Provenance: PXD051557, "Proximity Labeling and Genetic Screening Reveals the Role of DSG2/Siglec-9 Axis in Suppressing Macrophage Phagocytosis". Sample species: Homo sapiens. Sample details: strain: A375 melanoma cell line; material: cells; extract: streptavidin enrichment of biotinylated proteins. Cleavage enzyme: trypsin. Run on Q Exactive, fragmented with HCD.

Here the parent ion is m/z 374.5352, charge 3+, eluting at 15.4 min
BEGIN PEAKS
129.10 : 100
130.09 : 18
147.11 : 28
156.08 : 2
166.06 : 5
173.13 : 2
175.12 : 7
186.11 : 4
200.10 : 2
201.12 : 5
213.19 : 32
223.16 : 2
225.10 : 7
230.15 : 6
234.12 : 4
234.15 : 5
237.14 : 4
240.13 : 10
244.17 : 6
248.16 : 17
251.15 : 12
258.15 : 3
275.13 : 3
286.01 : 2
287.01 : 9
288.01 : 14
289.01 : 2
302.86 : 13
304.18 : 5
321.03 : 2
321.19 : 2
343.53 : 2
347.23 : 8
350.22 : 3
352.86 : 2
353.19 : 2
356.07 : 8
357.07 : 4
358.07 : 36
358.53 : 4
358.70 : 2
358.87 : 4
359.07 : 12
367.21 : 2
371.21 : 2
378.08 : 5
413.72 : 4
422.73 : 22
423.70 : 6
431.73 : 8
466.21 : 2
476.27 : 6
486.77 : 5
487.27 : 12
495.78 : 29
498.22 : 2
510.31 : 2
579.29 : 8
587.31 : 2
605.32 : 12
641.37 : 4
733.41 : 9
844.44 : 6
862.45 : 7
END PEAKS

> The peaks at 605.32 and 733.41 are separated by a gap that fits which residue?
Subtraction gives 128.09, which matches the residue mass of lysine (K) (128.09).

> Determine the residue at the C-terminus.
It is lysine (K).

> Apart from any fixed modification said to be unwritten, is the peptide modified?
No, none.

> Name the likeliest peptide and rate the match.
MKEKEEVTK
Match confidence: near certain

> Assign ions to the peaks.
147.11	y1
248.16	y2
347.23	y3
476.27	y4
605.32	y5
733.41	y6
367.21	y6²⁺
862.45	y7
431.73	y7²⁺
495.78	y8²⁺
129.10	y1-H2O
130.09	y1-NH3
230.15	y2-H2O
587.31	y5-H2O
358.70	y6-NH3²⁺
844.44	y7-H2O
422.73	y7-H2O²⁺
486.77	y8-H2O²⁺
487.27	y8-NH3²⁺

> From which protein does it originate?
Bromodomain adjacent to zinc finger domain protein 2A (BAZ2A, Q9UIF9), residues 782 to 790.